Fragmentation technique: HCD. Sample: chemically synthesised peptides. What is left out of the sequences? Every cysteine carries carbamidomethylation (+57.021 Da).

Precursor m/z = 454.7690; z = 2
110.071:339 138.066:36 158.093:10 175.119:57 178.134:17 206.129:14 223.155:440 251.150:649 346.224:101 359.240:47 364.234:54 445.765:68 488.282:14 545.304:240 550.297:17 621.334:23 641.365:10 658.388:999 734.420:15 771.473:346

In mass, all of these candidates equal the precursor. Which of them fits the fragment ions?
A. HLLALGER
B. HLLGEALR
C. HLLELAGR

Answer: B
The counts of b and y ions that match are 7 for A, 11 for B and 7 for C.

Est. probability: 99%
Fragment ions: 175.119 [y1], 359.240 [y3], 488.282 [y4], 545.304 [y5], 658.388 [y6], 771.473 [y7], 251.150 [b2], 364.234 [b3], 550.297 [b5], 621.334 [b6], 734.420 [b7], 158.093 [y1-NH3], 641.365 [y6-NH3], 346.224 [b3-H2O], 223.155 [a2], 445.765 [prec-H2O^2], 110.071 [imm H]